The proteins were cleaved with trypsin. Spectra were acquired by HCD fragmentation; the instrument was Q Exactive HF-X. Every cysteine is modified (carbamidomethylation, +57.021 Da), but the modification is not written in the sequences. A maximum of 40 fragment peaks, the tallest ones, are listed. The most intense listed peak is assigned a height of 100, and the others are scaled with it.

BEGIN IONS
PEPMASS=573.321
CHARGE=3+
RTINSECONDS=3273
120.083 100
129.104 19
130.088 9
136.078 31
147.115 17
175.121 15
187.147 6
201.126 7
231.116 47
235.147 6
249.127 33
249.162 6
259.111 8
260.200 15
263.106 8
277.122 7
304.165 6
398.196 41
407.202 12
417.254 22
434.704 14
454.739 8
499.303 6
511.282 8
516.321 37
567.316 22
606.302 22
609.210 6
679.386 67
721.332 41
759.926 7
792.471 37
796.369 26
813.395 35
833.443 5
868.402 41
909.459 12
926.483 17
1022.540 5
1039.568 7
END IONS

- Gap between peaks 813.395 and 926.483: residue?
  Observed difference: 113.088. Matching residue: leucine or isoleucine (L/I). Residue mass: 113.084.

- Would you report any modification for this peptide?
  No.

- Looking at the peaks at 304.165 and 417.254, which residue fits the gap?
  The match is leucine or isoleucine (L/I): gap 113.089, residue mass 113.084.

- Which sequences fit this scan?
  1. QAIRDNDILYVLER (0.99)

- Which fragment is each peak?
  y1	175.12
y2	304.17
y3	417.25
y4	516.32
y5	679.39
y6	792.47
y12²⁺	759.93
b4²⁺	235.15
b7	813.40
b7²⁺	407.20
b8	926.48
b9	1039.57
b7-NH3	796.37
b7-H2O²⁺	398.20
b8-NH3	909.46
b8-H2O²⁺	454.74
b9-NH3	1022.54
b9-H2O²⁺	511.28
precursor-H2O³⁺	567.32
immonium Y	136.08

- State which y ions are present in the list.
  y1, y2, y3, y4, y5, y6 and y12.